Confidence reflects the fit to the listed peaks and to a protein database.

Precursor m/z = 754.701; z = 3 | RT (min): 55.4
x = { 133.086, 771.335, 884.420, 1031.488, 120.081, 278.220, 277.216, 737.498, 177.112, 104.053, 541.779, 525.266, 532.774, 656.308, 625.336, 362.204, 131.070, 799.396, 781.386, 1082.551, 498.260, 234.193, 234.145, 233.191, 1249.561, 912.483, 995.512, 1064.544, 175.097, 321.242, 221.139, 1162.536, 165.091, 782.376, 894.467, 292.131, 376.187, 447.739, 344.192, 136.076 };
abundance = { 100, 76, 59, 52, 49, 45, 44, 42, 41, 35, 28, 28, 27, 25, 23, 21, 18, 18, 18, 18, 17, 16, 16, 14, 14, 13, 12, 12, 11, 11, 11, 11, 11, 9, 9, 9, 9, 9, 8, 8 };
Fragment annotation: 234.145: y2; 362.204: y3; 525.266: y4; 656.308: y5; 771.335: y6; 884.420: y7; 1031.488: y8; 1162.536: y9; 1249.561: y10; 625.336: b6; 799.396: b8; 912.483: b9; 344.192: y3-H2O; 781.386: b8-H2O; 782.376: b8-NH3; 894.467: b9-H2O; 995.512: b10-H2O; 1082.551: b11-H2O; 292.131: int YQ; 376.187: int FLD; 104.053: imm(M); 120.081: imm(F); 136.076: imm(Y)
Top candidate: SPLNNVSSLTSMFLDMYQSK, 0.99
Mods: none; Monoisotopic mass: 2261.0708 Da; Share of listed intensity explained: 54%; Cleavages seen: 12 of 19; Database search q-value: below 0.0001; Protein match: histidine kinase (Celly_1787, F0RBX6); Position in protein: 195-214; Species: Cellulophaga lytica

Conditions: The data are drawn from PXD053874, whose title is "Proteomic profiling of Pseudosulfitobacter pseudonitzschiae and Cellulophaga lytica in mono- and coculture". Organisms in this study: Cellulophaga lytica and Pseudosulfitobacter pseudonitzschiae. Digest: trypsin. Fragmentation by HCD; spectra measured on Orbitrap Exploris 480.